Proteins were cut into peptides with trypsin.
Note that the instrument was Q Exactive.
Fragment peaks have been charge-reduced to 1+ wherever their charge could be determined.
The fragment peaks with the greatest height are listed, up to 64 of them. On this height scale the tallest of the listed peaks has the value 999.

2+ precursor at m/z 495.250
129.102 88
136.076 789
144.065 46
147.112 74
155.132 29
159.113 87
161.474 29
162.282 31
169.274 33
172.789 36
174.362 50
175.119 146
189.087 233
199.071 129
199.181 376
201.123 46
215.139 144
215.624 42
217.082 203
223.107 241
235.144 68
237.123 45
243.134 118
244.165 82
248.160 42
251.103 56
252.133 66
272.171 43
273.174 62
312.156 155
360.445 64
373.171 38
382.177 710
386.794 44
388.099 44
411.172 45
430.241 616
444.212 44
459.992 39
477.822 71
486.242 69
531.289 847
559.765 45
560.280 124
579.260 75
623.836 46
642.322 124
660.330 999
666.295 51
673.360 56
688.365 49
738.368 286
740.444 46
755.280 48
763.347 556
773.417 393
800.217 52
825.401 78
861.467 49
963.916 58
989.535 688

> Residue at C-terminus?
The residue is arginine (R).

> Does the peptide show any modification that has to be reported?
None to report.

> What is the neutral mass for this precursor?
Evaluating 2 × (m/z − 1.00728) gives 988.485 Da.

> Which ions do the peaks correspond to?
  175.119 y1
  430.241 y4
  215.624 y4²⁺
  531.289 y5
  660.330 y6
  773.417 y7
  217.082 b2
  642.322 y6-H2O
  199.071 b2-H2O
  312.156 b3-H2O
  189.087 a2
  486.242 parent-H2O²⁺

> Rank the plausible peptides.
DTLETPSAR, probability 98%

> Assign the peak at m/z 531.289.
m/z 531.289 corresponds to y5, i.e. the last 5 residues (TPSAR), charge 1+.